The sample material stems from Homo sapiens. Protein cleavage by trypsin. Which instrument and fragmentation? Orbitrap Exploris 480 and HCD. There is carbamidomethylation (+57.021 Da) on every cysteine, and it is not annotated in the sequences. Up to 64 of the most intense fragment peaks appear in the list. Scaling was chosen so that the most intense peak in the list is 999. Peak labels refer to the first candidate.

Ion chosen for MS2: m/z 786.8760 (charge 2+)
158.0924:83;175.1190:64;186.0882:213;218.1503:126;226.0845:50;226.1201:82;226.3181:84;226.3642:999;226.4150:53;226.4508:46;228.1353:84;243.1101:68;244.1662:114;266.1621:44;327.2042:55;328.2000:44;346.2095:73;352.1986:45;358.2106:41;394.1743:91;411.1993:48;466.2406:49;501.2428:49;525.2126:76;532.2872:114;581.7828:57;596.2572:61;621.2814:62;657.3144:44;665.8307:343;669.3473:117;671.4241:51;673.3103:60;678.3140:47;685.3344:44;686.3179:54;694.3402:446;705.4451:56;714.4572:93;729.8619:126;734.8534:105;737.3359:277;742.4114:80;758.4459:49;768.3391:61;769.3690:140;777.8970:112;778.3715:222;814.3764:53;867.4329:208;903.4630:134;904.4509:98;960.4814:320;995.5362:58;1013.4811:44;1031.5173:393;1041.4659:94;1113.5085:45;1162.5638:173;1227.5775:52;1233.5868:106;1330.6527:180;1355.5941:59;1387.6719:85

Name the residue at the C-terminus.
Residue: lysine (K).

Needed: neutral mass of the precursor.
1571.737 Da, calculated as (m/z − 1.00728) × 2.

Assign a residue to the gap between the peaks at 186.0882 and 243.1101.
The gap amounts to 57.0219; the matching residue is glycine (G) at residue mass 57.0215.

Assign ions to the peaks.
218.1503 y2 +AK, 346.2095 y3 +Q, 532.2872 y4 +W, 669.3473 y5 +H, 903.4630 y7 +PH, 960.4814 y8 +G, 1031.5173 y9 +A, 1162.5638 y10 +M, 581.7828 y10++, 1233.5868 y11 +A, 1330.6527 y12 +P, 665.8307 y12++, 1387.6719 y13 +G, 694.3402 y13++, 729.8619 y14++ +A, 186.0882 b2 +NA, 243.1101 b3 +G, 411.1993 b5 +PA, 1041.4659 b11, 1355.5941 b13 +WQ, 678.3140 b13++, 328.2000 y3-H2O, 657.3144 y12-NH3++, 226.0845 b3-NH3, 394.1743 b5-NH3, 525.2126 b6-NH3, 596.2572 b7-NH3, 158.0924 a2, 1013.4811 a11, 778.3715 precursor-NH3++, 226.1201 int(AGP), 686.3179 int(PHHWQ)

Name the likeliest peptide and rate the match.
NAGPAMAGPHHWQAK - 0.99

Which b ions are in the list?
b2, b3, b5, b11 and b13.

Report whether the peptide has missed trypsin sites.
None were missed.

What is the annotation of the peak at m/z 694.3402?
The identity of the m/z 694.3402 peak is y13++: the last 13 residues (GPAMAGPHHWQAK), charge 2+.